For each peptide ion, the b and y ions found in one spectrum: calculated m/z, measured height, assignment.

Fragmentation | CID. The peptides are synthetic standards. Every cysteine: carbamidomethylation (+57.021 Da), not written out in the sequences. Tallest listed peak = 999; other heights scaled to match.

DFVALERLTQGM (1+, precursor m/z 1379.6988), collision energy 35
546.292 ... 10 <b5+>
675.335 ... 10 <b6+>
705.371 ... 130 <y6+>
831.436 ... 60 <b7+>
834.414 ... 10 <y7+>
944.520 ... 10 <b8+>
947.498 ... 20 <y8+>
1018.535 ... 30 <y9+>
1045.568 ... 10 <b9+>
1117.603 ... 30 <y10+>
1173.626 ... 30 <b10+>
1230.648 ... 60 <b11+>
1264.672 ... 999 <y11+>

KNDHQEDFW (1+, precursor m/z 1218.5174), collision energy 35
495.231 ... 80 <b4+>
623.290 ... 100 <b5+>
724.294 ... 50 <y5+>
752.332 ... 170 <b6+>
861.353 ... 599 <y6+>
867.359 ... 619 <b7+>
976.380 ... 120 <y7+>
1014.428 ... 999 <b8+>
1090.422 ... 200 <y8+>

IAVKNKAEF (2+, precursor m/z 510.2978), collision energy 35
166.086 ... 55 <y1+>
185.128 ... 278 <b2+>
284.197 ... 74 <b3+>
295.129 ... 19 <y2+>
327.719 ... 55 <b6++>
363.237 ... 55 <b7++>
366.166 ... 37 <y3+>
368.703 ... 111 <y6++>
412.292 ... 130 <b4+>
418.237 ... 999 <y7++>
427.758 ... 629 <b8++>
453.756 ... 759 <y8++>
494.261 ... 130 <y4+>
526.335 ... 111 <b5+>
608.304 ... 407 <y5+>
654.430 ... 204 <b6+>
725.467 ... 204 <b7+>
736.399 ... 389 <y6+>
835.467 ... 333 <y7+>
854.509 ... 55 <b8+>
906.504 ... 92 <y8+>

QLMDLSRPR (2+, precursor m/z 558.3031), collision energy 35
175.119 ... 200 <y1+>
242.150 ... 100 <b2+>
258.156 ... 100 <y4++>
272.172 ... 400 <y2+>
314.698 ... 999 <y5++>
372.212 ... 100 <y6++>
373.190 ... 100 <b3+>
428.273 ... 100 <y3+>
437.732 ... 300 <y7++>
471.247 ... 400 <b8++>
488.217 ... 500 <b4+>
494.274 ... 300 <y8++>
515.305 ... 500 <y4+>
628.389 ... 999 <y5+>
743.416 ... 100 <y6+>
844.435 ... 200 <b7+>
874.456 ... 200 <y7+>
941.487 ... 200 <b8+>

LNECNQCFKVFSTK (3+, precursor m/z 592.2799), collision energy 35
228.134 ... 110 <b2+>
335.193 ... 20 <y3+>
355.216 ... 30 <y6++>
357.177 ... 80 <b3+>
428.750 ... 20 <y7++>
482.261 ... 50 <y4+>
508.765 ... 100 <y8++>
517.208 ... 30 <b4+>
572.795 ... 90 <y9++>
581.329 ... 160 <y5+>
629.816 ... 220 <y10++>
631.250 ... 30 <b5+>
709.831 ... 410 <y11++>
759.309 ... 10 <b6+>
764.340 ... 20 <b12++>
774.353 ... 999 <y12++>
814.863 ... 40 <b13++>
831.374 ... 370 <y13++>

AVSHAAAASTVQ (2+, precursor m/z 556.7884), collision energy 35
246.145 ... 150 <y2+>
347.193 ... 130 <y3+>
434.225 ... 799 <y4+>
466.241 ... 230 <b5+>
471.736 ... 40 <y10++>
483.754 ... 290 <b11++>
505.262 ... 150 <y5+>
521.270 ... 10 <y11++>
537.278 ... 120 <b6+>
576.299 ... 90 <y6+>
608.315 ... 230 <b7+>
647.336 ... 20 <y7+>
679.352 ... 999 <b8+>
766.384 ... 320 <b9+>
867.432 ... 170 <b10+>
942.464 ... 30 <y10+>
966.500 ... 979 <b11+>

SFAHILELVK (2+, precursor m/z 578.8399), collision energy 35
235.108 ... 130 <b2+>
246.181 ... 60 <y2+>
278.648 ... 10 <b5++>
306.145 ... 40 <b3+>
359.265 ... 160 <y3+>
426.271 ... 809 <y7++>
443.204 ... 240 <b4+>
456.253 ... 40 <b8++>
461.790 ... 999 <y8++>
488.308 ... 170 <y4+>
505.787 ... 10 <b9++>
535.324 ... 150 <y9++>
556.288 ... 360 <b5+>
601.392 ... 509 <y5+>
669.372 ... 130 <b6+>
714.476 ... 639 <y6+>
798.414 ... 210 <b7+>
851.535 ... 380 <y7+>
911.499 ... 270 <b8+>
922.572 ... 380 <y8+>
1010.567 ... 320 <b9+>

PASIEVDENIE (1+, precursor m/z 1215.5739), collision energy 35
498.256 ... 80 <b5+>
597.324 ... 140 <b6+>
712.351 ... 200 <b7+>
718.325 ... 10 <y6+>
841.394 ... 120 <b8+>
847.368 ... 20 <y7+>
955.437 ... 240 <b9+>
960.452 ... 20 <y8+>
1047.484 ... 10 <y9+>
1068.521 ... 999 <b10+>